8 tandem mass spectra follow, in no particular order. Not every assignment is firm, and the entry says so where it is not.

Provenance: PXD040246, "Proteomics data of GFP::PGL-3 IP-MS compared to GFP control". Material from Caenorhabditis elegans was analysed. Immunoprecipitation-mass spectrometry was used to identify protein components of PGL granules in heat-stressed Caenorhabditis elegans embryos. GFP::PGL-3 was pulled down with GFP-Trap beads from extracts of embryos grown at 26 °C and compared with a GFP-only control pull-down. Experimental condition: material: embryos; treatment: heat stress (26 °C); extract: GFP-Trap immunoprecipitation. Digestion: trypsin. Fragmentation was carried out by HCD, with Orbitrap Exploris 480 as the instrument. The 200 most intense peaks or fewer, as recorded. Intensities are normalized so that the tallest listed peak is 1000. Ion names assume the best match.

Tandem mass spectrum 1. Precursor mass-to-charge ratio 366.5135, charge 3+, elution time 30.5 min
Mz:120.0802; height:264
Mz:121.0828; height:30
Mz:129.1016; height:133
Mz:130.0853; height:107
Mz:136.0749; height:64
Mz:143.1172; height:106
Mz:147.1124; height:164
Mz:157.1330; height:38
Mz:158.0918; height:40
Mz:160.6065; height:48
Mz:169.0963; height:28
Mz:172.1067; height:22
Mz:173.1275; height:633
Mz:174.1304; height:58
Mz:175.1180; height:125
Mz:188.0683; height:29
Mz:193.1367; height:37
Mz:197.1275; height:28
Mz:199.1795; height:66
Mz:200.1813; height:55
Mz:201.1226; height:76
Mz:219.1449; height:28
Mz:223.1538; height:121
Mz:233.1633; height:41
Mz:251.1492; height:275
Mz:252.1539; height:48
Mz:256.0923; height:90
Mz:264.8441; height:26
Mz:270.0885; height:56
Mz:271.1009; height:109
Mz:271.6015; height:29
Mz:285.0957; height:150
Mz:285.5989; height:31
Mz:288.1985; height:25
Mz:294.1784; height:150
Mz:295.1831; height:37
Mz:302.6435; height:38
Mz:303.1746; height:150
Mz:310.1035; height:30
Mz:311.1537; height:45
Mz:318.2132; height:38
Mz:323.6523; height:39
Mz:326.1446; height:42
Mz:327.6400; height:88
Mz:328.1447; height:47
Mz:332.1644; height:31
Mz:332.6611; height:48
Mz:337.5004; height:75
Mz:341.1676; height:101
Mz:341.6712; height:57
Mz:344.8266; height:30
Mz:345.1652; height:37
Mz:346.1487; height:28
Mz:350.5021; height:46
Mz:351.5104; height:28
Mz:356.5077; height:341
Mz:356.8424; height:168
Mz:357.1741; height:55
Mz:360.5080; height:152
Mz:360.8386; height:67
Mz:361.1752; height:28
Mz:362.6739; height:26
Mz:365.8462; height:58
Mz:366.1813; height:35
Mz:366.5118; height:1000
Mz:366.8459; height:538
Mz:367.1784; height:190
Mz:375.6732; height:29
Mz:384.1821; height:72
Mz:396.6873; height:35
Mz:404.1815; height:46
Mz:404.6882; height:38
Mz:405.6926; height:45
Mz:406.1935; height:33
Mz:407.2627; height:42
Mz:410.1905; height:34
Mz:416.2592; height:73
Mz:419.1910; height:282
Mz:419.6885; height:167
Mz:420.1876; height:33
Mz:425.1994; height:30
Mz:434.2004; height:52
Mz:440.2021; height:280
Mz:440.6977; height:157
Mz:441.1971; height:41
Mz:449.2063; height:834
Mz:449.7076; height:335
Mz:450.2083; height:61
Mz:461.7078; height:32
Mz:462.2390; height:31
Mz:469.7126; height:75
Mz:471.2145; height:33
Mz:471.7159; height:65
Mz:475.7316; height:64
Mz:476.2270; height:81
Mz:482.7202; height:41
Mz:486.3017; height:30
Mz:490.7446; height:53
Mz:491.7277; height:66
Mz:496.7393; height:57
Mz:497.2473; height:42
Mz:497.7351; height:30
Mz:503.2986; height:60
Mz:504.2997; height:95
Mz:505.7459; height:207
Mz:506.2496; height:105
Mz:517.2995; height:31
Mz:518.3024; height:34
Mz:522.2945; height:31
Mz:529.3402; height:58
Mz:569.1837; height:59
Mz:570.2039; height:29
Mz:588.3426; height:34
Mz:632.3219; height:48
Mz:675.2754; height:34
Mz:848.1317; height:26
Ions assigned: y1-NH3 158.0918, a2 173.1275, a2 M+1 174.1304, y1 175.1180, b2 201.1226, y3 303.1746, y9^3 337.5004, precursor-H2O^3 360.5080, precursor-H2O^3 M+1 360.8386, precursor-H2O^3 M+2 361.1752, precursor^3 366.5118, precursor^3 M+1 366.8459, precursor^3 M+2 367.1784, y7-H2O^2 396.6873, y7^2 405.6926, y7^2 M+1 406.1935, y4 416.2592, y8-H2O^2 440.2021, y8-NH3^2 440.6977, y8-NH3^2 M+1 441.1971, y8^2 449.2063, y8^2 M+1 449.7076, y8^2 M+2 450.2083, y9-H2O^2 496.7393, y9^2 505.7459, y9^2 M+1 506.2496, y5 529.3402, b5 569.1837
Best hit: SLSENIIAGR + a calcium ion in place of two protons (+37.947 Da) (site open) (confidence 90%)
From protein: Tetratricopeptide SHNi-TPR domain-containing protein (nasp-2, O17687)
Location: 136-145
Taxon: Caenorhabditis elegans

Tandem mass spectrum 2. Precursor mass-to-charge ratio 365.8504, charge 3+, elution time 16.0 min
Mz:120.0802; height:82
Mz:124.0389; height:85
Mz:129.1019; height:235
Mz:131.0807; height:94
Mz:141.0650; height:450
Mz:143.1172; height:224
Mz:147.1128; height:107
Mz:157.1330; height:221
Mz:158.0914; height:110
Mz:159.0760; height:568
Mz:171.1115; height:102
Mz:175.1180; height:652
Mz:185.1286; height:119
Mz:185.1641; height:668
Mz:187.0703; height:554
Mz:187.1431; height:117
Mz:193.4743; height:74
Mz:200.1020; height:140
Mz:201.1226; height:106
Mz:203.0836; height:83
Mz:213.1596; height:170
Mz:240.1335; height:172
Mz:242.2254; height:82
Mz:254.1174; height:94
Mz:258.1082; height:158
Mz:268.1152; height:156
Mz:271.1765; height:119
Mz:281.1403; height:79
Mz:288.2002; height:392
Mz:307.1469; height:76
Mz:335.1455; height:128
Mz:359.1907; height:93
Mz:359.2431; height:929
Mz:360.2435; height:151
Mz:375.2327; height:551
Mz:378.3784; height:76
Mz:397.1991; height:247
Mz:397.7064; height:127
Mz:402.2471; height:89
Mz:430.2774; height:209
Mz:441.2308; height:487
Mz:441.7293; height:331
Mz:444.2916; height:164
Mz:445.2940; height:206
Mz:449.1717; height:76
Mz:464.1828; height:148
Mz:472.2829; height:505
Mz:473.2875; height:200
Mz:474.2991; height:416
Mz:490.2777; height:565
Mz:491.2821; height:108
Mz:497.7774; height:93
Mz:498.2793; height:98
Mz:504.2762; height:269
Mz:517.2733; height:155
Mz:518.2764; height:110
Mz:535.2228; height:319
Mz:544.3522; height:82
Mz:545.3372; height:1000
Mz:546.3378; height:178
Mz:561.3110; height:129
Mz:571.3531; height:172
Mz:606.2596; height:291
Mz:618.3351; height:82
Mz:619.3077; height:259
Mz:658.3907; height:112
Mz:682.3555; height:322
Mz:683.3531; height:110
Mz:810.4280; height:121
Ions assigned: y1-NH3 158.0914, y1 175.1180, b5^2 268.1152, y2-NH3 271.1765, y2 288.2002, a3 307.1469, b3 335.1455, y3 359.2431, y3 M+1 360.2435, b4 464.1828, y4 490.2777, y4 M+1 491.2821, b5 535.2228, y5 561.3110, b6 606.2596
Best hit: NT(-h2o)HEAAMALR (confidence 65%); NTHE(-h2o)AAMALR (confidence 25%)
From protein: Large ribosomal subunit protein uL22 (rpl-17, Q9BL19)
Location: 30-39
Taxon: Caenorhabditis elegans

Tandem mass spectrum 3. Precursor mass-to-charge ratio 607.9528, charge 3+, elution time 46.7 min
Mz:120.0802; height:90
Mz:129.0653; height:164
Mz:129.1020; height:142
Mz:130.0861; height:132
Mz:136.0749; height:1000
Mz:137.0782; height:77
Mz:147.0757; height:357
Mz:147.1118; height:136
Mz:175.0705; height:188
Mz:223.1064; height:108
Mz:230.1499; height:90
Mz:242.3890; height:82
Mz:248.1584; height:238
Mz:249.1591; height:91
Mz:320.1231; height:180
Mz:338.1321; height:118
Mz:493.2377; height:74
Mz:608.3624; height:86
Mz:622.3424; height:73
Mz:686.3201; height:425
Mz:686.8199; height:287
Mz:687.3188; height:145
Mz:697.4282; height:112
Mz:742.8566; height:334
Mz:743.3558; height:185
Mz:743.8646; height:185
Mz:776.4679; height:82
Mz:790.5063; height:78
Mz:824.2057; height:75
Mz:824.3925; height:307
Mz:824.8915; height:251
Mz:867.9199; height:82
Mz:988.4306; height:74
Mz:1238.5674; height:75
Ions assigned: y1-H2O 129.1020, y1-NH3 130.0861, Imm-Y 136.0749, Imm-Y M+1 137.0782, a2 147.0757, y1 147.1118, b2 175.0705, y2-H2O 230.1499, y2 248.1584, y2 M+1 249.1591, b3-H2O 320.1231, b3 338.1321, y12^2 686.3201, y12^2 M+1 686.8199, y12^2 M+2 687.3188, y13^2 742.8566, y13^2 M+1 743.3558, y14^2 824.3925, y14^2 M+1 824.8915, y15^2 867.9199, y8 988.4306
Best hit: SSYLGNLVC(cam)C(cam)EGIVTK and a sodium ion in place of a proton (+21.982 Da), position not fixed by the fragments (confidence 40%)

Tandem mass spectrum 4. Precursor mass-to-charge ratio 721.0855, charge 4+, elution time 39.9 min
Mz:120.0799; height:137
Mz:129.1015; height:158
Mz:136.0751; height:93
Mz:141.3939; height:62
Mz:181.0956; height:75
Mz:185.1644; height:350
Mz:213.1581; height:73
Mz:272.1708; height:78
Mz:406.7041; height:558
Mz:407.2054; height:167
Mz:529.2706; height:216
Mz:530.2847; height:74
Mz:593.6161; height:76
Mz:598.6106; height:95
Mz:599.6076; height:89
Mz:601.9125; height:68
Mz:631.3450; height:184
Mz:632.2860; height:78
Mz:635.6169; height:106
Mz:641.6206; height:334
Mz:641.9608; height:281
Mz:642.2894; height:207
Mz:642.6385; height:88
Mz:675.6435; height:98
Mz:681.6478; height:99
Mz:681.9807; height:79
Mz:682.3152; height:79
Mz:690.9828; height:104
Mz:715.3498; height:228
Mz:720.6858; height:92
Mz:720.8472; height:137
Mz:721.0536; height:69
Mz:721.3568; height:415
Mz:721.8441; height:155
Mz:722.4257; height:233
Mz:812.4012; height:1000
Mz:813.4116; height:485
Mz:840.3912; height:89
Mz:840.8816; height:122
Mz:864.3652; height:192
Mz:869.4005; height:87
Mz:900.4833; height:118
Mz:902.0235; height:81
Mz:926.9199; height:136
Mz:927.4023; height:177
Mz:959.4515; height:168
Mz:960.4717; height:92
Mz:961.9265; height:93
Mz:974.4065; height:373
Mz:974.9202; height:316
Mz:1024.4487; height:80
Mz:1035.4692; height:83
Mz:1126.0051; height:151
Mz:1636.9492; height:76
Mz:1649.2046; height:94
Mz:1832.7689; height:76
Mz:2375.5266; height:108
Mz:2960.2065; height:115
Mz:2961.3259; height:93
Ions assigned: Imm-F 120.0799, Imm-Y 136.0751, y2 272.1708, y6^2 406.7041, y6^2 M+1 407.2054, y4 529.2706, b16^3 598.6106, b5 631.3450, b17^3 641.6206, b17^3 M+1 641.9608, b17^3 M+2 642.2894, y5 715.3498, y6 812.4012, y6 M+1 813.4116, b15^2 840.3912, y13^2 840.8816, y14^2 869.4005, b8 900.4833, y15^2 926.9199, b17^2 961.9265, b18^2 1035.4692, y19^2 1126.0051
Best hit: KPIYEPTAEN(deam)GHFGHNEFPWEQPR (confidence 98%)
Intensity explained: 50%
Bond coverage: 12 of 23
From protein: Probable S-adenosylmethionine synthase 3 (sams-3, P50305)
Location: 356-379
Taxon: Caenorhabditis elegans

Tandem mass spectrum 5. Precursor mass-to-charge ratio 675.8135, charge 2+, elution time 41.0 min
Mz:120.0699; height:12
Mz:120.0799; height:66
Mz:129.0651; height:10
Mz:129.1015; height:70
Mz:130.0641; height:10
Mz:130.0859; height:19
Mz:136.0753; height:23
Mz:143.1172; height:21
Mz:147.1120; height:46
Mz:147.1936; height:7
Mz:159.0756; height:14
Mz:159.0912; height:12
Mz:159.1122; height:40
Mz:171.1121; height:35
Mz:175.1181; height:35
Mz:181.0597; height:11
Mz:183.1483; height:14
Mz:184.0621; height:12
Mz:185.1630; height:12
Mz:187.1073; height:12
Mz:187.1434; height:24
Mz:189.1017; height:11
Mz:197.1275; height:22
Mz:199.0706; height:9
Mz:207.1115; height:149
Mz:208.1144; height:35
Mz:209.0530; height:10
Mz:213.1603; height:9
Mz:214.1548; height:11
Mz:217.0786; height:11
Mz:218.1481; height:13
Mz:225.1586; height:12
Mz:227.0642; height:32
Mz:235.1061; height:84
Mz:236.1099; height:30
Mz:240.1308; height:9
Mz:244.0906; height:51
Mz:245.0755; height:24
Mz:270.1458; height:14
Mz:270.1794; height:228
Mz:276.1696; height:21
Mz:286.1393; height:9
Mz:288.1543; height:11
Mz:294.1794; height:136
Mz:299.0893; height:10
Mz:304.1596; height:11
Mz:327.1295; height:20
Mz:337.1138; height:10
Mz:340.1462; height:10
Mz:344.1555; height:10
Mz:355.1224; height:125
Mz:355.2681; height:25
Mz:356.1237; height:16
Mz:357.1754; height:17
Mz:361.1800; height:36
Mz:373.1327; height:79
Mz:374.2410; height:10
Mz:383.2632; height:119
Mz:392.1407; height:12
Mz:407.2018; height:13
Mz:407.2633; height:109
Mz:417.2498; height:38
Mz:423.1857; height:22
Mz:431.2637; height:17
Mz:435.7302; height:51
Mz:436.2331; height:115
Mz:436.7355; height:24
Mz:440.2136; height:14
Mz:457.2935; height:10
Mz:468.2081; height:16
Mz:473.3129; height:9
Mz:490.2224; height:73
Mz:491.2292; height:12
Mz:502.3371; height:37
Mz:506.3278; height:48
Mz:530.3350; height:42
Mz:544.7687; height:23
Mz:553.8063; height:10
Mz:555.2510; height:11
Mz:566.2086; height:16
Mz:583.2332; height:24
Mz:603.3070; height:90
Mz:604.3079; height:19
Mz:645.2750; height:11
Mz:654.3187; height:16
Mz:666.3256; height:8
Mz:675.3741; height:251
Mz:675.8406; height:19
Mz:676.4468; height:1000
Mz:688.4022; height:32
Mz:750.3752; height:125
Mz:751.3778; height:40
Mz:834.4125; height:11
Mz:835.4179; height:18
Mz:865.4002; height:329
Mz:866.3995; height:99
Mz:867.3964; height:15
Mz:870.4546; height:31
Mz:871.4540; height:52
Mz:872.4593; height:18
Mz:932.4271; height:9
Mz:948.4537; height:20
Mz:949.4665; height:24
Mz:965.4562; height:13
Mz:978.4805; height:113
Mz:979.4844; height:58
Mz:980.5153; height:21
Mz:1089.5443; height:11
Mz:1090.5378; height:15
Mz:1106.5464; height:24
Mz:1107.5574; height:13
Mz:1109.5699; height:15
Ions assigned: Imm-F 120.0799, y1 175.1181, a2 217.0786, b2-H2O 227.0642, b2 245.0755, y2-NH3 344.1555, b3-H2O 355.1224, b3-H2O M+1 356.1237, int(DQI) 357.1754, y2 361.1800, b3 373.1327, b4-H2O 468.2081, y3 490.2224, y3 M+1 491.2292, y8-H2O^2 544.7687, b5-H2O 583.2332, y4 603.3070, y4 M+1 604.3079, y5 750.3752, y5 M+1 751.3778, y6 865.4002, y6 M+1 866.3995, y6 M+2 867.3964, y7 978.4805, y7 M+1 979.4844, y8 1106.5464, y8 M+1 1107.5574
Best hit: EDQIDFLEE(cam)R (confidence 70%); EDQIDFLE(cam)ER (confidence 5%)

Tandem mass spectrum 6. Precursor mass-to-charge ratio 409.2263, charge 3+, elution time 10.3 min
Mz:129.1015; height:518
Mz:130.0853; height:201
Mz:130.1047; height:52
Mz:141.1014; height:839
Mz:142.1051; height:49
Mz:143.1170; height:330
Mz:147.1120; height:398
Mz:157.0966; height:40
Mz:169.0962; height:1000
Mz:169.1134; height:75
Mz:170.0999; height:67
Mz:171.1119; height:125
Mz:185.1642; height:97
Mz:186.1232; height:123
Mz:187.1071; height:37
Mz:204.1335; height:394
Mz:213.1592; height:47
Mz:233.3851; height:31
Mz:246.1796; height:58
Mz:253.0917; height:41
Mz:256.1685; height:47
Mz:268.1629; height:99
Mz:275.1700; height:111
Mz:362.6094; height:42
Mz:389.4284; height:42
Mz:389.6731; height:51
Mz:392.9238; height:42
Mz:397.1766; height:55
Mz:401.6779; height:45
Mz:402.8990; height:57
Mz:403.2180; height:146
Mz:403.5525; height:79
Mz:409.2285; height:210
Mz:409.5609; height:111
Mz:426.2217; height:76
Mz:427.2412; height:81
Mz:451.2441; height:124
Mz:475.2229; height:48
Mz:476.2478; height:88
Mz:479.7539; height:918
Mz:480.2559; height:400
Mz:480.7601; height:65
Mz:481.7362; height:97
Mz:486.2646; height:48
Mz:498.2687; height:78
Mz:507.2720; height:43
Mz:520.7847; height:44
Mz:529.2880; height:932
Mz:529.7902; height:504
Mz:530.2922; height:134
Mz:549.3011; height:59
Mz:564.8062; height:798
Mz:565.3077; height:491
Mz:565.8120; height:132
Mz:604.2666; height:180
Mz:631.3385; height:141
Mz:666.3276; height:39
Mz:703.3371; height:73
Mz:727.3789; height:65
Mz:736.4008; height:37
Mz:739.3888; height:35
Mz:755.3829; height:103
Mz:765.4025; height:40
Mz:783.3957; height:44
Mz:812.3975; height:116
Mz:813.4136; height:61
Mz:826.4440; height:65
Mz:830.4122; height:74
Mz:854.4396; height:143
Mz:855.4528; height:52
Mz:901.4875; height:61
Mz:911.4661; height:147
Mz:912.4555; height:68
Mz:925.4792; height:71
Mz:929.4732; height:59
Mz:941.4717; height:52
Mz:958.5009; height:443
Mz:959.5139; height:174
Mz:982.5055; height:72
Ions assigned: y1-H2O 129.1015, y1-NH3 130.0853, y1-H2O M+1 130.1047, a2 141.1014, a2 M+1 142.1051, int(AV-CO) 143.1170, y1 147.1120, int(VG) 157.0966, b2 169.0962, b2 M+1 170.0999, int(AV) 171.1119, y2-H2O 186.1232, y2-NH3 187.1071, y2 204.1335, b3 268.1629, y3 275.1700, precursor-H2O^3 403.2180, precursor-H2O^3 M+1 403.5525, y10^2 451.2441, b11^2 476.2478, y11^2 479.7539, y11^2 M+1 480.2559, y11^2 M+2 480.7601, y12^2 529.2880, y12^2 M+1 529.7902, y12^2 M+2 530.2922, y13^2 564.8062, y13^2 M+1 565.3077, y13^2 M+2 565.8120, y7 631.3385, y9-H2O 826.4440, y10 901.4875, y11-NH3 941.4717, y11 958.5009
Best hit: PAVGGGRPGTTAGK (confidence 99%)
Intensity explained: 75%
Bond coverage: 8 of 13
From protein: Serine/threonine-protein phosphatase PP1-alpha (gsp-1, Q27497)
Location: 315-328
Taxon: Caenorhabditis elegans

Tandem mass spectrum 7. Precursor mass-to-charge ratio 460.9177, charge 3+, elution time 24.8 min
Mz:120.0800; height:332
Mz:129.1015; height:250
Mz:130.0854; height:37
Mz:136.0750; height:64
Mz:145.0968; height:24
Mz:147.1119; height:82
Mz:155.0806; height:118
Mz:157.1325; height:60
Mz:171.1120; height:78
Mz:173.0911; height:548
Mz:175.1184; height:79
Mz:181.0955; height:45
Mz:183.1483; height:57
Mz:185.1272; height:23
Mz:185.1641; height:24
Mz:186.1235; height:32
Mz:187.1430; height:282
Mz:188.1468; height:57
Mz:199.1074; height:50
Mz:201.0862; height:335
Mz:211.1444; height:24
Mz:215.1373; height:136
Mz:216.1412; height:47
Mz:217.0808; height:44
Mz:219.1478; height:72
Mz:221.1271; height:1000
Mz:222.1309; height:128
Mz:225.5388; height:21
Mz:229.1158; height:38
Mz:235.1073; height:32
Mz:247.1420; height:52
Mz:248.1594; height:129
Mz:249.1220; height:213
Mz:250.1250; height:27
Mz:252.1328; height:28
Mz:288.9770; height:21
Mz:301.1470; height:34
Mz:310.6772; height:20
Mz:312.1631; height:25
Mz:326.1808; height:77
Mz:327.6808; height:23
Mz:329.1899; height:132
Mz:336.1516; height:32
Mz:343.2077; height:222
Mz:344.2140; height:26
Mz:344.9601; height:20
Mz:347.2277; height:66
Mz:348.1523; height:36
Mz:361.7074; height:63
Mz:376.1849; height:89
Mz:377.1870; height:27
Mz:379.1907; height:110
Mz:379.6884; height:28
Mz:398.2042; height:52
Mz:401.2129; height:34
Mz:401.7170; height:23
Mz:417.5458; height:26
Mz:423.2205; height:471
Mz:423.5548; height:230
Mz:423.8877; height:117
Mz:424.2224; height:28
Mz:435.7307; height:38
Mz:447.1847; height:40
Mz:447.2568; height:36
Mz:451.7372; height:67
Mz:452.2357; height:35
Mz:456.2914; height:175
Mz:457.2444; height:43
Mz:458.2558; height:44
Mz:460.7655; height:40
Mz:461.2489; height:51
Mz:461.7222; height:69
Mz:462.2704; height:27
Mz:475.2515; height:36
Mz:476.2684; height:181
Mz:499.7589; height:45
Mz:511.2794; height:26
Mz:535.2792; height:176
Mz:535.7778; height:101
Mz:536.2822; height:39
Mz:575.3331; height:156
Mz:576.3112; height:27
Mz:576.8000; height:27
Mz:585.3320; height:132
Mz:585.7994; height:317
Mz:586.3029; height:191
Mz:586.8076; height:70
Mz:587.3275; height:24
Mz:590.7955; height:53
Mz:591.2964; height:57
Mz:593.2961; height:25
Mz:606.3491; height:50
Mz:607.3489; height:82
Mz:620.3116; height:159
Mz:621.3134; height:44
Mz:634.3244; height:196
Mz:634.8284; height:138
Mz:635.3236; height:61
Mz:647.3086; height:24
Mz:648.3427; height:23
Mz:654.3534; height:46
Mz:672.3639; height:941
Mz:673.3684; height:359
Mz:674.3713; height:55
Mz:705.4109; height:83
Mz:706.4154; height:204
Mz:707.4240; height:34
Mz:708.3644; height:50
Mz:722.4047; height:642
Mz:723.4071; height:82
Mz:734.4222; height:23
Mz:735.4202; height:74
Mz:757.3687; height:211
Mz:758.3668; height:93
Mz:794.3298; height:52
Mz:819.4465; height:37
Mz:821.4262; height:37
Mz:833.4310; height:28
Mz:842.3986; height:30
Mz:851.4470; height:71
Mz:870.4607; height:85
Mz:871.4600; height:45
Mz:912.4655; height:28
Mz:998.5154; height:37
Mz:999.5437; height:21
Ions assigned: no ion series assigned
Best hit: unidentified

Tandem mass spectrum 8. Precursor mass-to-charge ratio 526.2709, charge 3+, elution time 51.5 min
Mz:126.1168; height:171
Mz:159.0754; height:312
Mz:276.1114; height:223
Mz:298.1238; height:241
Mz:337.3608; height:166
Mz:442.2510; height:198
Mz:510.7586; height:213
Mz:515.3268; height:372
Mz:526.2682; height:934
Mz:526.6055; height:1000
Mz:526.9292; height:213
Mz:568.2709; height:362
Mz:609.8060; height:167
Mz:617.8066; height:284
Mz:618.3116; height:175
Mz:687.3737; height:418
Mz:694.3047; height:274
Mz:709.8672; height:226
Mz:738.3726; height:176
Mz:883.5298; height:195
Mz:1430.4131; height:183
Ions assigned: b2 159.0754, y9^2 442.2510, y5 515.3268, precursor^3 526.2682, precursor^3 M+1 526.6055, y11^2 568.2709, y12^2 617.8066, y12^2 M+1 618.3116, y7 687.3737, b7 694.3047, y14^2 709.8672, y15^2 738.3726
Best hit: TGAIVDVPVGDGLLGR with a calcium ion in place of two protons (+37.947 Da); the site is not settled (confidence 40%)